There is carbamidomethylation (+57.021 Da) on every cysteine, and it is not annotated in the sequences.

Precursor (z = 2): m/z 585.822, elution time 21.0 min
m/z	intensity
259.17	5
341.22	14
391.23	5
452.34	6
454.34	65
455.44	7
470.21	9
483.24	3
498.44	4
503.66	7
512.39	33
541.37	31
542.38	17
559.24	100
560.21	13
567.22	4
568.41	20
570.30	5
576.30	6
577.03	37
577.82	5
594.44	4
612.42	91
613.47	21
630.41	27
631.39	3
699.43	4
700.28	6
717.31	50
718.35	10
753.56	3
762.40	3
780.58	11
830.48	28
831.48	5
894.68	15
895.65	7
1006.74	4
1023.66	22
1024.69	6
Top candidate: KVIISAPANEE
Confidence in the match: 99%
Modifications: none
Molecular formula: C51H87N13O18
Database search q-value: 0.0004
From protein: Glyceraldehyde-3-phosphate dehydrogenase 1 (gapA, P09124)
Protein positions: 116-126
Precursor neutral mass: 1169.629 Da
Peptide ends: one end was not made by the enzyme
Explained peaks: y3 = 391.23; y5 = 559.24; y6 = 630.41; y7 = 717.31; y8 = 830.48; b3 = 341.22; b4 = 454.34; b5 = 541.37; b6 = 612.42; b8 = 780.58; b9 = 894.68; b10 = 1023.66; b10^2 = 512.39; y2-H2O = 259.17; y7-H2O = 699.43; y7-NH3 = 700.28; b6-H2O = 594.44; b8-H2O = 762.40; precursor-H2O^2 = 577.03; b4 iso1 = 455.44; y5 iso1 = 560.21; b6 iso1 = 613.47; y6 iso1 = 631.39; y7 iso1 = 718.35; y8 iso1 = 831.48; b9 iso1 = 895.65; b10 iso1 = 1024.69

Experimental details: Sample species: Bacillus subtilis subsp. subtilis str. 168. The sample: strain: 168 trp+; material: cells (intracellular proteins); extract: Lys-C digest; method: LTQ Orbitrap Elite, CID. Fragment ions were generated by CID. Fragment masses are of low resolution, good to about 0.5 m/z.